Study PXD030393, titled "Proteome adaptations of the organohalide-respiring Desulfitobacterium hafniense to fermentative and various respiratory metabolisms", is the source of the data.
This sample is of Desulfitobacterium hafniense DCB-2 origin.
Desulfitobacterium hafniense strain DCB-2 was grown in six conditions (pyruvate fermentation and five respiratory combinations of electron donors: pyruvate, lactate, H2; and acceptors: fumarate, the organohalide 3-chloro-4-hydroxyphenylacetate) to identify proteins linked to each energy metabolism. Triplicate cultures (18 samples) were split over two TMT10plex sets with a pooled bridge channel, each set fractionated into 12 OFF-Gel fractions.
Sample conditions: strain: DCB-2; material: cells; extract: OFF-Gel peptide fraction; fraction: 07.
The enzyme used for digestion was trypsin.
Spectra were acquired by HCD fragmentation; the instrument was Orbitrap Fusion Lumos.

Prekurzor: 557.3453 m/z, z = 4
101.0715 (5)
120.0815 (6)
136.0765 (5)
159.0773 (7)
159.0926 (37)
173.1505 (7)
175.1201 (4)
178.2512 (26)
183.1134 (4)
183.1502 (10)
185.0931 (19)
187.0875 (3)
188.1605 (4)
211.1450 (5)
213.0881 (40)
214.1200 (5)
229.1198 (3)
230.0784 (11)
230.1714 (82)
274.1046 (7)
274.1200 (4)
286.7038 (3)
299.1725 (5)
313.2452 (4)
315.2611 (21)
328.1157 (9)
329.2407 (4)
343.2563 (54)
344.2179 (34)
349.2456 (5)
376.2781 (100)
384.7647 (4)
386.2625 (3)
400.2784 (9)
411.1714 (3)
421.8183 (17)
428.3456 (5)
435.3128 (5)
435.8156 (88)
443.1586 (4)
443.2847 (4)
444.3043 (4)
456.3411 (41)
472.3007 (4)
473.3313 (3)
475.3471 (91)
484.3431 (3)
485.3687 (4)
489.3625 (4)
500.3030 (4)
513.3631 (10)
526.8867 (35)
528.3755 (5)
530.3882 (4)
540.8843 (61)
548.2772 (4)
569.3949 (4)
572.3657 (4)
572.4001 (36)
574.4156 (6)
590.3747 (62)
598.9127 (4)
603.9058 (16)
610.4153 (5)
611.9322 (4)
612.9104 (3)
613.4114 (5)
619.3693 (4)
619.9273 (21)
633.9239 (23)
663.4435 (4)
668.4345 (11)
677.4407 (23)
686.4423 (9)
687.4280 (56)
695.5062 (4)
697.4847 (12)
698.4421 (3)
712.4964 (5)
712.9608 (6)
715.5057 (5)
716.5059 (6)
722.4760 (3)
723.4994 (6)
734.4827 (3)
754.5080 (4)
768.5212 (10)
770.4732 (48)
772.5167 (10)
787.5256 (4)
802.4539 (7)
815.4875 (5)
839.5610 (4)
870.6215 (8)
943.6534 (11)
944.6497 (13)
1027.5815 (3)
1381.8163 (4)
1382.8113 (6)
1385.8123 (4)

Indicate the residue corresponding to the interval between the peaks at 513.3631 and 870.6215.
The gap comes to 357.2584. The residue that fits is lysine (K) with a TMT 6/10/11-plex tag, residue mass 357.2579.

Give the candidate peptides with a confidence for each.
(+229.16)-LGLK(+229.16)PLWSADPDVK(+229.16) (0.99)

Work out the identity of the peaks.
159.0773 = int SA | 159.0926 = immonium W | 183.1502 = int PL-CO | 185.0931 = int DP-CO | 211.1450 = int PL | 213.0881 = int DP | 230.1714 = tag ion | 274.1046 = int SAD | 274.1200 = int WS | 315.2611 = a(1) | 328.1157 = int DPD | 343.2563 = b(1) | 344.2179 = y(4)++ | 376.2781 = y(1) | 400.2784 = b(2) | 435.8156 = b(4)++ | 475.3471 = y(2) | 484.3431 = b(5)++ | 485.3687 = a(3) | 513.3631 = b(3) | 528.3755 = int GLK(+229.16) | 540.8843 = b(6)++ | 572.3657 = y(3)-H2O | 590.3747 = y(3) | 633.9239 = b(7)++ | 668.4345 = b(8)-H2O++ | 677.4407 = b(8)++ | 687.4280 = y(4) | 712.9608 = b(9)++ | 770.4732 = b(10)++ | 802.4539 = y(5) | 870.6215 = b(4)

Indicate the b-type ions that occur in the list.
b1, b2, b3, b4, b5, b6, b7, b8, b9 and b10.

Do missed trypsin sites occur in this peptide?
Missed cleavages: none.

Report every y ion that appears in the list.
y1, y2, y3, y4 and y5.